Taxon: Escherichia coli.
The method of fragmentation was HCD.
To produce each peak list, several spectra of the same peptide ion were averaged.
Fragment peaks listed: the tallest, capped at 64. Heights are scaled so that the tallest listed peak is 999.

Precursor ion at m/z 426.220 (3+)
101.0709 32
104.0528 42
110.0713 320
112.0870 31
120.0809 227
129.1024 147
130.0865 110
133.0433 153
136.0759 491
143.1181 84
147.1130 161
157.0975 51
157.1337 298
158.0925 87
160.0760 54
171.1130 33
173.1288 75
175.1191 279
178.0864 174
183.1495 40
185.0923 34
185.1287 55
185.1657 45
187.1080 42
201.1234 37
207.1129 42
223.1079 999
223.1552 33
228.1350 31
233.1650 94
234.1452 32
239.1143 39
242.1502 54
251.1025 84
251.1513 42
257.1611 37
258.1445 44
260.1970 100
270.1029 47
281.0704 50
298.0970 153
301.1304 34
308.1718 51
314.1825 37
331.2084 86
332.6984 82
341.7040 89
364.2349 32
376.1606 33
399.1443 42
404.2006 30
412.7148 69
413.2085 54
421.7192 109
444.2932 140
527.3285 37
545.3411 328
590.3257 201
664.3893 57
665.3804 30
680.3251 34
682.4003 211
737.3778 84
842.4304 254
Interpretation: SYAIC(+57.02)HTLGVR
Confidence in the match: secure
Mods: carbamidomethylation on C5; Formula: C55H89N17O16S; Calculated mass: 1275.6394 Da; Protein match: 5,10-methylenetetrahydrofolate reductase (metF, P0AEZ1); Position in protein: 283-293; Protein's organism: Escherichia coli; Residues the ladder does not order: S1-Y2, A3-I4, G9-V10
Matched peaks:
101.0709 32 ?
104.0528 42 ?
110.0713 320 immonium H
112.0870 31 immonium R-NH3
120.0809 227 ?
129.1024 147 internal-GV-CO
130.0865 110 ?
133.0433 153 immonium C(cam)
136.0759 491 immonium Y
143.1181 84 internal-LG-CO
147.1130 161 ?
157.0975 51 internal-GV
157.1337 298 internal-AI-CO
158.0925 87 y1-NH3
160.0760 54 ?
171.1130 33 internal-LG
173.1288 75 ?
175.1191 279 y1
178.0864 174 ?
183.1495 40 ?
185.0923 34 ?
185.1287 55 internal-AI
185.1657 45 ?
187.1080 42 ?
201.1234 37 ?
207.1129 42 ?
223.1079 999 a2
223.1552 33 ?
228.1350 31 ?
233.1650 94 ?
234.1452 32 ?
239.1143 39 internal-HT
242.1502 54 ?
251.1025 84 b2
251.1513 42 ?
257.1611 37 y2-NH3
258.1445 44 ?
260.1970 100 ?
270.1029 47 internal-C(+57.02)H-CO
281.0704 50 ?
298.0970 153 internal-C(+57.02)H
301.1304 34 ?
308.1718 51 ?
314.1825 37 y3-NH3
331.2084 86 y3
332.6984 82 y6-H2O²⁺
341.7040 89 y6²⁺
364.2349 32 ?
376.1606 33 ?
399.1443 42 internal-C(+57.02)HT
404.2006 30 ?
412.7148 69 y7-H2O²⁺
413.2085 54 y7-NH3²⁺
421.7192 109 y7²⁺
444.2932 140 y4
527.3285 37 y5-H2O
545.3411 328 y5
590.3257 201 ?
664.3893 57 y6-H2O
665.3804 30 ?
680.3251 34 ?
682.4003 211 y6
737.3778 84 ?
842.4304 254 y7